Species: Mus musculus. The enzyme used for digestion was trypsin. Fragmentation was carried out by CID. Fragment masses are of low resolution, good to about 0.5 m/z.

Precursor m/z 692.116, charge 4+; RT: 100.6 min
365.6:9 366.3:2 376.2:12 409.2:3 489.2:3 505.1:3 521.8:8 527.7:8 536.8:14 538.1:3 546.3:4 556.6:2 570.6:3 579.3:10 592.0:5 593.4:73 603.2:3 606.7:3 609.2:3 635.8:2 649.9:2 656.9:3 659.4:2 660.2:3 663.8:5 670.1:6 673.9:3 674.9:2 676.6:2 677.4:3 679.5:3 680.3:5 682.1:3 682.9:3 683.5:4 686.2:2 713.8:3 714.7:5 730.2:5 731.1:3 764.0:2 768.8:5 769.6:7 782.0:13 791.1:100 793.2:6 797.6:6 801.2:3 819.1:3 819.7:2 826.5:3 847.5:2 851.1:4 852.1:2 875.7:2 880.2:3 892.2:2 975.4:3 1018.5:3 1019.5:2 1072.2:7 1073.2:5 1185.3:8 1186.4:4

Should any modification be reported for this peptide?
Yes, the peptide is modified: a TMT 6/10/11-plex tag on the N-terminus and a TMT 6/10/11-plex tag on K21.

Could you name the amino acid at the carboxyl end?
K, that is, lysine.

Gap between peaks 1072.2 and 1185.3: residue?
It works out to 113.1, which fits leucine or isoleucine (L/I) (residue mass 113.1).

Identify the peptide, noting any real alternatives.
(tmt)-SYYEDQGIPASITFFSPSGLK(tmt) - confident, 99%

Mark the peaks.
376.2 y1; 489.2 y2; 730.2 y5; 365.6 y5++; 791.1 y13++; 847.5 y14++; 1072.2 b7; 536.8 b7++; 1185.3 b8; 593.4 b8++; 782.0 y13-H2O++; 1073.2 b7 isotope